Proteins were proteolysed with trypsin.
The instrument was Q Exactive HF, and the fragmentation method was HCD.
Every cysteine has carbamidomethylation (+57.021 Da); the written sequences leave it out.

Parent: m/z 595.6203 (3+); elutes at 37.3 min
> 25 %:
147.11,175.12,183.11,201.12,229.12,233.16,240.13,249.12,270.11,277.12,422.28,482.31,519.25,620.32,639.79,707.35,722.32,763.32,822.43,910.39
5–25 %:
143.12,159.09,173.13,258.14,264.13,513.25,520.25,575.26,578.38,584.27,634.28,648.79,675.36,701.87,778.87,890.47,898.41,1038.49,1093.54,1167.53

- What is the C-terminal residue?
  Lysine, written K.

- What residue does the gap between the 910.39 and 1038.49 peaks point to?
  The two peaks differ by 128.10; this matches lysine (K), residue mass 128.09.

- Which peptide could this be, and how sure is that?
  EVIFEEKFEDGWEK, probability 0.99

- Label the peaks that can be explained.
  y1+ at 147.11, W immonium at 159.09, a2+ at 201.12, b2+ at 229.12, internal FE-CO at 249.12, y2-H2O+ at 258.14, internal FE at 277.12, y4+ at 519.25, y9-H2O++ at 575.26, y9++ at 584.27, y5+ at 634.28, y10-H2O++ at 639.79, y10++ at 648.79, y11++ at 722.32, y6+ at 763.32, y12++ at 778.87, y7+ at 910.39, y8+ at 1038.49, y9+ at 1167.53

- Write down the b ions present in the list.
  b2.

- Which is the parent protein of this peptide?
  Calreticulin-1 (CRT1, O04151), residues 23 to 36; it is shared, with other genes numbering 6.

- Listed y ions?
  y1, y4, y5, y6, y7, y8, y9, y10, y11 and y12.

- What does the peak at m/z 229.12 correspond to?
  The signal at m/z 229.12 is annotated b2+: the first 2 residues (EV), charge 1+.